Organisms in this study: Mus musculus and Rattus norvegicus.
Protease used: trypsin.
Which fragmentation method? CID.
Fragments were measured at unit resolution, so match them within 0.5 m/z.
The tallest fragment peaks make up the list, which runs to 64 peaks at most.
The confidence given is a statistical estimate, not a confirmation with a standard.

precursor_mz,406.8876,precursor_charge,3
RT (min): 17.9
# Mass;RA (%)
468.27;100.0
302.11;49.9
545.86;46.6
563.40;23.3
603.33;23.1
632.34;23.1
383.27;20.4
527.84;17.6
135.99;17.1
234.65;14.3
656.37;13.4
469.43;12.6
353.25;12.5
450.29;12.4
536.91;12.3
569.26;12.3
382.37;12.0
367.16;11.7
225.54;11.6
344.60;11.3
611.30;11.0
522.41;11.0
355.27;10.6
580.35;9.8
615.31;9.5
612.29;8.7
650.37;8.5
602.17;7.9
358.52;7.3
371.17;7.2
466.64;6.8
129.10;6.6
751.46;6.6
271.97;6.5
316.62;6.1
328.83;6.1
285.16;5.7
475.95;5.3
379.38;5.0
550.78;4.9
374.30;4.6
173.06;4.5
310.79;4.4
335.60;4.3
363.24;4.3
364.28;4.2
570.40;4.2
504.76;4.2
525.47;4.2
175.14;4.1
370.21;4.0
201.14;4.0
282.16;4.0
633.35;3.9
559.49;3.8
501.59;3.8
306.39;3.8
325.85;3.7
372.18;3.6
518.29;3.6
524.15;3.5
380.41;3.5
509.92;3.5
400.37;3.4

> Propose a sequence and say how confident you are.
KSAIYSTPSHK (prob. 99%)

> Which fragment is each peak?
| m/z | ion |
|---|---|
| 468.27 | y4 |
| 545.86 | y10^2 |
| 563.40 | b5 |
| 632.34 | b6-H2O |
| 383.27 | b4-NH3 |
| 527.84 | b10-H2O^2 |
| 135.99 | immonium Y |
| 234.65 | y4^2 |
| 656.37 | y6 |
| 469.43 | y4 13C |
| 353.25 | y3-H2O |
| 450.29 | y4-H2O |
| 536.91 | b10^2 or y10-H2O^2 |
| 569.26 | y5 |
| 382.37 | b4-H2O |
| 650.37 | b6 |
| 371.17 | y3 |
| 751.46 | b7 |
| 328.83 | y6^2 |
| 285.16 | y5^2 |
| 570.40 | y5 13C |
| 282.16 | b5^2 |
| 325.85 | b6^2 |
| 400.37 | b4 |

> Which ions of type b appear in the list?
b4, b5, b6 and b7.

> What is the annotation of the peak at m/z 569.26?
Ion y5 is the peak at m/z 569.26: the last 5 residues (TPSHK), charge 1+.